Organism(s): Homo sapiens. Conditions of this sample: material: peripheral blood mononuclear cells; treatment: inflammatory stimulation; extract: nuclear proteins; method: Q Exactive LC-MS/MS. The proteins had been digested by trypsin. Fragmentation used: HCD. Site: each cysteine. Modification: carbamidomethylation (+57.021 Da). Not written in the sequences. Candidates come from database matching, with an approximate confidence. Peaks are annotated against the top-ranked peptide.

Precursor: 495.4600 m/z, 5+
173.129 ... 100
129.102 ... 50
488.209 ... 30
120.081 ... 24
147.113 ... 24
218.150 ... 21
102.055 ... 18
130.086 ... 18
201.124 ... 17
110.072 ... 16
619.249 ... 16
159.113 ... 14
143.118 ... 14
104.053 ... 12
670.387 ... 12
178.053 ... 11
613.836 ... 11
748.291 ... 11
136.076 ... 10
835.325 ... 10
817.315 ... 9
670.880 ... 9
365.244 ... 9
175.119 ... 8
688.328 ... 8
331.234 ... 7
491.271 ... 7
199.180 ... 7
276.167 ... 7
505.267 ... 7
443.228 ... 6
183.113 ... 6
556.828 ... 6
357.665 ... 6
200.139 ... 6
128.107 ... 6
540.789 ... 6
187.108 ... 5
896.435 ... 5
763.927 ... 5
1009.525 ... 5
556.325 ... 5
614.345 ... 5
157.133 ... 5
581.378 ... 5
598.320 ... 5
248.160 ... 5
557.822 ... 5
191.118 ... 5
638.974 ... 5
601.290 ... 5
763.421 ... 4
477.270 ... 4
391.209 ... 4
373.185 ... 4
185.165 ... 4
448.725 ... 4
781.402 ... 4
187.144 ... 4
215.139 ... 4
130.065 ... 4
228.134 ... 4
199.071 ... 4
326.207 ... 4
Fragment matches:
mz,ion
147.113,y1 +K
218.150,y2 +A
331.234,y3 +I
581.378,y5 +HL
556.325,y9^2
613.836,y10^2 +D
670.387,y11^2 +L
763.421,y13^2 +SV
201.124,b2 +SL
688.328,b6
129.102,y1-18
130.086,y1-17
200.139,y2-18
183.113,b2-18
173.129,a2
373.185,internal SRE
488.209,internal SRED
102.055,immonium E
104.053,immonium M
110.072,immonium H
556.828,y9^2+i
763.927,y13^2+i
Rank 1: SLSREDMESVLDKMRDHLIAK
Est. probability: 0.90
Runners-up: none close
Modifications: none
Calculated monoisotopic mass: 2472.2465 Da
Precursor mass error: +6.9 ppm
Explained intensity: 57%
Backbone bonds with an ion: 10 of 20
From protein: Signal recognition particle receptor subunit alpha (SRPRA, P08240)
Protein positions: 332-352